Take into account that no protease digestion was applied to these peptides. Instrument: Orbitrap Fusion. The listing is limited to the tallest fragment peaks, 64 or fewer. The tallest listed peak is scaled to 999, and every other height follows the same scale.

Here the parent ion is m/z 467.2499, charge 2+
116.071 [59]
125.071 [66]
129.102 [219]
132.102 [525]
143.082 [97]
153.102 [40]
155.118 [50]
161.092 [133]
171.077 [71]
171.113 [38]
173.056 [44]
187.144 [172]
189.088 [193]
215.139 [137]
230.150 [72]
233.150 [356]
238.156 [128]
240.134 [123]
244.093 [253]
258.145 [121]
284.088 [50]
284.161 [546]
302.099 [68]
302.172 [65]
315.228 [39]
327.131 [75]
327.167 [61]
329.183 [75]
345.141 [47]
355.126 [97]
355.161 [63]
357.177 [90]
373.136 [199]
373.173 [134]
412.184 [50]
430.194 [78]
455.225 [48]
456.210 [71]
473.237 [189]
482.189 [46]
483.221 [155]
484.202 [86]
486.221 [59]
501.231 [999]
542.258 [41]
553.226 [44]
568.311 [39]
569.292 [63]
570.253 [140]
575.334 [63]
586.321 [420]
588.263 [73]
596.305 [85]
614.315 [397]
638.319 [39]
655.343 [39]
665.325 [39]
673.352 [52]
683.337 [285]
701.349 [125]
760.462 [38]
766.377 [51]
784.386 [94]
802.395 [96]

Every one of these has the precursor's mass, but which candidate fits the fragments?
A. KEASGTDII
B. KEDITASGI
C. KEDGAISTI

Final answer: C, KEDGAISTI.

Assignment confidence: confident, 99%
Matched peaks:
132.102: y1
161.092: int. ST-CO
171.077: int. ST-H2O
173.056: int. DG
189.088: int. ST
215.139: y2-H2O
230.150: a2
233.150: y2
240.134: b2-H2O
244.093: int. DGA
258.145: b2
284.088: int. EDG-H2O
302.099: int. EDG
302.172: y3-H2O
329.183: int. GAIS
355.161: b3-H2O
357.177: int. DGAI
373.136: int. EDGA
373.173: b3
412.184: b4-H2O
430.194: b4
473.237: a5
483.221: b5-H2O
484.202: b5-NH3
501.231: b5
586.321: a6
596.305: b6-H2O
614.315: b6
673.352: a7
683.337: b7-H2O
701.349: b7
784.386: b8-H2O
802.395: b8